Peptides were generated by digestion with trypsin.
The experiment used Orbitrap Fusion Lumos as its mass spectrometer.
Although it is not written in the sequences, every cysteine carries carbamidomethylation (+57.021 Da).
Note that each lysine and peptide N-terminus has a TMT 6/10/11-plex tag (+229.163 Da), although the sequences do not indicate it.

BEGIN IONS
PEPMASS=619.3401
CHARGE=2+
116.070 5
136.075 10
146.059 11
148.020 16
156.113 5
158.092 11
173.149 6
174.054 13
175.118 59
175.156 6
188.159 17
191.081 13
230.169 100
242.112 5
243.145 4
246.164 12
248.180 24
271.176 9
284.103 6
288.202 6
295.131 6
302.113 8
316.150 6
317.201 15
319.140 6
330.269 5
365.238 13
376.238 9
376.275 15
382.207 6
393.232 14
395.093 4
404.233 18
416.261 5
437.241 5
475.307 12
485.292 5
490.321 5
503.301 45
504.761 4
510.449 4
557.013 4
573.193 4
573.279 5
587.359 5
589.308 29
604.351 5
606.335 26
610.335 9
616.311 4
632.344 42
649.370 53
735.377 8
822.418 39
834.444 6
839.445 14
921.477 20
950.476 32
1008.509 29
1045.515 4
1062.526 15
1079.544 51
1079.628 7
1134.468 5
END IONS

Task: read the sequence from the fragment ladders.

The neutral mass is 1236.666 Da for the 2+ precursor at m/z 619.3401.

y series (read from the C-terminus; start 19.018, water plus a proton):
y1 175.118: +156.100 = R
y2 288.202: +113.084 = L/I
y3 416.261: +128.059 = Q
y4 606.335: +190.074 = W(+3.99)
y5 735.377: +129.042 = E
y6 834.444: +99.067 = V
y7 921.477: +87.033 = S
From the last y ion up to MH+: 316.20 = S with the terminal +229.16

b series read N-terminus first; origin at a proton (1.007):
b1 317.201: +316.194 = S with the terminal +229.16
b2 404.233: +87.032 = S
b3 503.301: +99.068 = V
b4 632.344: +129.043 = E
b5 822.418: +190.074 = W(+3.99)
b6 950.476: +128.058 = Q
Last b -> MH+ - H2O (whole peptide): 269.19 = tentatively L/I + R, order unknown

Assigned peptide SSVEW[+3.9949]QIR, theoretical mass 1236.667 Da. The ladders do not distinguish L from I.

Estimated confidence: 0.90
Peak assignments:
158.09  y1-NH3
175.12  y1
230.17  tag ion
271.18  y2-NH3
288.20  y2
316.15  internal SVE
317.20  b1
319.14  internal W[+3.9949]Q
376.24  a2
404.23  b2
416.26  y3
475.31  a3
485.29  b3-H2O
503.30  b3
589.31  y4-NH3
604.35  a4
606.34  y4
610.34  parent-H2O++
632.34  b4
735.38  y5
822.42  b5
834.44  y6
921.48  y7
950.48  b6